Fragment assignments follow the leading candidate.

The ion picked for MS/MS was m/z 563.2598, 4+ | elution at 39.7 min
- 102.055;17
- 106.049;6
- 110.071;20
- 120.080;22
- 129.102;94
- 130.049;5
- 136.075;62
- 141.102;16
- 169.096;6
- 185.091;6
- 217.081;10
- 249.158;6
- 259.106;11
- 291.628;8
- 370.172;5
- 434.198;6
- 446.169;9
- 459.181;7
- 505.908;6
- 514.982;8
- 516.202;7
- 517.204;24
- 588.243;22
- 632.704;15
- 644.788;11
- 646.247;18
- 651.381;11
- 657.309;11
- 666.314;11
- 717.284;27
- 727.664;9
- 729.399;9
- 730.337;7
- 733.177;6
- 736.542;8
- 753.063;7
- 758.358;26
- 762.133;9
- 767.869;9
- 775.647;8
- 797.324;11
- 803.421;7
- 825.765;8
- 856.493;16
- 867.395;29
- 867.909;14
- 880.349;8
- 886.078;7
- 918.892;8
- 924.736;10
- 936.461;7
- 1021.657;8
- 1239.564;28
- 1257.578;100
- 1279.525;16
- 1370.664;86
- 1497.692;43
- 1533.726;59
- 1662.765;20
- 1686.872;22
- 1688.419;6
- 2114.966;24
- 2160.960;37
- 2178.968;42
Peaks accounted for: imm. E 102.055 | y1 106.049 | imm. H 110.071 | imm. F 120.080 | imm. Y 136.075 | a2 141.102 | b2 169.096 | y2-H2O 217.081 | b5 370.172 | y8 2+ 434.198 | internal-PGSGM[Oxidation] 446.169 | y4 459.181 | y5 516.202 | b6 517.204 | b7 588.243 | b8 717.284 | y7 730.337 | y13-H2O 2+ 758.358 | y8 867.395 | b16 2+ 867.909 | b9 880.349 | y11-H2O 1239.564 | y11 1257.578 | y12 1370.664 | y13 1533.726 | y14 1662.765 | y20-CH4SO 2114.966 | y20-H2O 2160.960 | y20 2178.968
Top hit: APGSGM[Oxidation]AEYLFDKHTLGHSES
How sure: high, 99%
Elemental formula: C97H144N26O34S | Precursor mass error: +1.9 ppm | Explained intensity: 62% | Cleavages seen: 13 of 20 | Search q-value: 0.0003 | Stretches of unproven order: G3-G5, F11-K13, T15-L16, H18-E20

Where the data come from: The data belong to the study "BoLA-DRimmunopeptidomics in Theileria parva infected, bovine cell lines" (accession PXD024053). Sampled organism(s): Bos taurus. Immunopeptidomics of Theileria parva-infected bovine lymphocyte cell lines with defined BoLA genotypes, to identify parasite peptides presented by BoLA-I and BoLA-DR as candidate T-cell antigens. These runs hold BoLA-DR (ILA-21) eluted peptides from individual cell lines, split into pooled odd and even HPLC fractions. Note that the peptides were measured with no protease digestion.